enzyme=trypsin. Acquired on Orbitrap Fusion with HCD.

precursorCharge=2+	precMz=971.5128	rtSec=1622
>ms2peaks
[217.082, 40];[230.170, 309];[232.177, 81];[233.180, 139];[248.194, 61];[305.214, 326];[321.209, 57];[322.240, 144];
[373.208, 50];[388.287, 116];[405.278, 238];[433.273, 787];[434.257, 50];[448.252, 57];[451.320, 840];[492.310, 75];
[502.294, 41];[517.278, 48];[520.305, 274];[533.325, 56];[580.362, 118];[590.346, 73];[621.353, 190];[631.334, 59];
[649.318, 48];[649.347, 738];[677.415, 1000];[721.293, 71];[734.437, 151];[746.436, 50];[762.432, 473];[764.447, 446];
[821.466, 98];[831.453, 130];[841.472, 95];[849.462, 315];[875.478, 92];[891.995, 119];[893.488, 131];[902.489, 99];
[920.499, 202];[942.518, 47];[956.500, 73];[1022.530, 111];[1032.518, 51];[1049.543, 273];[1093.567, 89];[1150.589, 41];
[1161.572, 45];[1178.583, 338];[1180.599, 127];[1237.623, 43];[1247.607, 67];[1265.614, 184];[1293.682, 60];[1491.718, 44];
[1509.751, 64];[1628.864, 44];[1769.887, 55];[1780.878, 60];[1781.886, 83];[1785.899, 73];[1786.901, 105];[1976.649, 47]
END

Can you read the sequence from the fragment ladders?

Precursor m/z = 971.5128, charge = 2+, neutral mass = 1941.011 Da.

y series, read from the C-terminus, starting from water plus a proton (19.018):
y1 451.320: +432.302 = K(+304.21)
y2 580.362: +129.042 = E
y3 677.415: +97.053 = P
y4 764.447: +87.032 = S
y5 893.488: +129.041 = E
y6 1022.530: +129.042 = E
y7 1093.567: +71.037 = A
y8 1180.599: +87.032 = S
y9 1293.682: +113.083 = L/I
y11 1509.751: +216.069 = possibly D + T, or E + S (order not shown)
The whole peptide (MH+) lies 432.27 above the last y ion, matching Q with the terminal +304.21

From the N-terminus, the b series, with one proton (1.007) as its origin:
b1 433.273: +432.266 = Q with the terminal +304.21
b2 520.305: +87.032 = S
b3 649.347: +129.042 = E
b4 762.432: +113.085 = L/I
b5 849.462: +87.030 = S
b6 920.499: +71.037 = A
b7 1049.543: +129.044 = E
b8 1178.583: +129.040 = E
b9 1265.614: +87.031 = S
b11 1491.718: +226.104 = possibly E + P (order not shown)
The gap from the last b ion to the whole peptide (MH+, less water) is 432.29, which corresponds to K(+304.21)

The matched sequence, [TMTpro]-QSELSAEESPEK[TMTpro], has a theoretical mass of 1941.019 Da. Telling L from I takes more than these masses.

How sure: high
Marked peaks: 451.320 [y1], 580.362 [y2], 677.415 [y3], 764.447 [y4], 893.488 [y5], 1022.530 [y6], 1093.567 [y7], 1180.599 [y8], 1293.682 [y9], 1509.751 [y11], 433.273 [b1], 520.305 [b2], 649.347 [b3], 762.432 [b4], 849.462 [b5], 920.499 [b6], 1049.543 [b7], 1178.583 [b8], 1265.614 [b9], 1491.718 [b11], 746.436 [y4-H2O], 875.478 [y5-H2O], 502.294 [b2-H2O], 631.334 [b3-H2O], 831.453 [b5-H2O], 902.489 [b6-H2O], 1032.518 [b7-NH3], 1247.607 [b9-H2O], 405.278 [a1], 492.310 [a2], 621.353 [a3], 734.437 [a4], 821.466 [a5], 1150.589 [a8], 1237.623 [a9], 217.082 [internal SE], 305.214 [intact tag]